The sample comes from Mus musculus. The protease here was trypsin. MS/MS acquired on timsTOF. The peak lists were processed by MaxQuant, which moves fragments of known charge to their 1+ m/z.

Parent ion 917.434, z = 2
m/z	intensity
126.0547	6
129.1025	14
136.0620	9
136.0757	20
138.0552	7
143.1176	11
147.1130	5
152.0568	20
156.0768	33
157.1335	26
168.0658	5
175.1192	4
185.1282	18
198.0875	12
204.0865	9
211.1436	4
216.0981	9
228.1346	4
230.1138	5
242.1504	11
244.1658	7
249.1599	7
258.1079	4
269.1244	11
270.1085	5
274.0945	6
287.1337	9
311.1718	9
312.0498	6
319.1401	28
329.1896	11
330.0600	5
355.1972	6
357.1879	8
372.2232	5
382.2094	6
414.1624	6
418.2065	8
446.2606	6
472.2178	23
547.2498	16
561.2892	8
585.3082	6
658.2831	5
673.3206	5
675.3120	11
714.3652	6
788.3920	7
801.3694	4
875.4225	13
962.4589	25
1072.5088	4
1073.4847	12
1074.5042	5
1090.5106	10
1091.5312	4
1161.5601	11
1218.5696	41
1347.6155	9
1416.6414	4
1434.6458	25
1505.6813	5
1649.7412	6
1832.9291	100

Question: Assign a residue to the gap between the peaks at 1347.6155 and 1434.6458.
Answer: Here the gap is 87.0303, a match for serine (S) with its residue mass of 87.0320.

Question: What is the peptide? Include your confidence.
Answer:
#1 AIGSASEGAQSSLQEVYH, firm, 99%

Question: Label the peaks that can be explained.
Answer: [(136.0757, "immonium Y"), (156.0768, "y1"), (157.1335, "a2"), (185.1282, "b2"), (198.0875, "internal QS-H2O"), (216.0981, "internal QS"), (230.1138, "internal QE-CO"), (242.1504, "b3"), (258.1079, "internal QE"), (269.1244, "internal AQS-H2O"), (287.1337, "internal AQS"), (311.1718, "b4-H2O"), (319.1401, "y2"), (382.2094, "b5-H2O"), (418.2065, "y3"), (547.2498, "y4"), (658.2831, "y5-NH3"), (673.3206, "b8"), (675.3120, "y5"), (788.3920, "y6"), (875.4225, "y7"), (962.4589, "y8"), (1072.5088, "y9-H2O"), (1073.4847, "y9-NH3"), (1090.5106, "y9"), (1161.5601, "y10"), (1218.5696, "y11"), (1347.6155, "y12"), (1416.6414, "b15"), (1434.6458, "y13"), (1505.6813, "y14"), (1649.7412, "y16")]

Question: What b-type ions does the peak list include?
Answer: b2, b3, b8 and b15.

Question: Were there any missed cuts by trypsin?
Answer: Count: 0.